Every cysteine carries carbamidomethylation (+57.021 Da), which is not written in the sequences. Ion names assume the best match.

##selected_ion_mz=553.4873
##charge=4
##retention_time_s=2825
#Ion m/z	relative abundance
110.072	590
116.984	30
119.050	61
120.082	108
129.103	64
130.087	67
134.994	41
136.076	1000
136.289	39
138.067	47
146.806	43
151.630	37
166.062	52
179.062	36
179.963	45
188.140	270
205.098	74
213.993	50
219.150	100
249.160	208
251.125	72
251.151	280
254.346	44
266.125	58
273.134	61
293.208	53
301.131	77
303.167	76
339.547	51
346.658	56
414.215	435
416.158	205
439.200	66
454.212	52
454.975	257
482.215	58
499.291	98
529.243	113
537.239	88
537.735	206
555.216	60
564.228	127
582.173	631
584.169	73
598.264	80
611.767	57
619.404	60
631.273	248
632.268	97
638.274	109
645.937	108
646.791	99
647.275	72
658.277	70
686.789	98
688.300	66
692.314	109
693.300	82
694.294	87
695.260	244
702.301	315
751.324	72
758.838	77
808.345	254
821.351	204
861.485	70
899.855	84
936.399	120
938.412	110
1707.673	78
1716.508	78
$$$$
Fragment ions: 537.239 -> y8^2+; 414.215 -> b3 +YLH; 692.314 -> b5 +YD; 346.658 -> b5^2+; 821.351 -> b6 +E; 638.274 -> b10^2+; 702.301 -> b11^2+ +Q; 758.838 -> b12^2+ +L; 751.324 -> y12-H2O^2+; 693.300 -> b11-H2O^2+; 249.160 -> a2; 416.158 -> int. HYD; 529.243 -> int. LHYD; 110.072 -> immonium H; 136.076 -> immonium Y
Interpretation: YLHYDEETSHQLLCDKC (prob. 0.90)
Modified residues: only the fixed ones | Chemical formula: C94H139N25O33S2 | Mass error: -9.4 ppm | Share of listed intensity explained: 39% | Bonds covered: 7 of 16 | Protein: Tumor necrosis factor receptor superfamily member 11B (TNFRSF11B, O00300) | Position in protein: 28-44 | Species: Homo sapiens | Neutral mass: 2209.920 Da

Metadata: The sample derives from Homo sapiens. MS2 fragmentation method: HCD.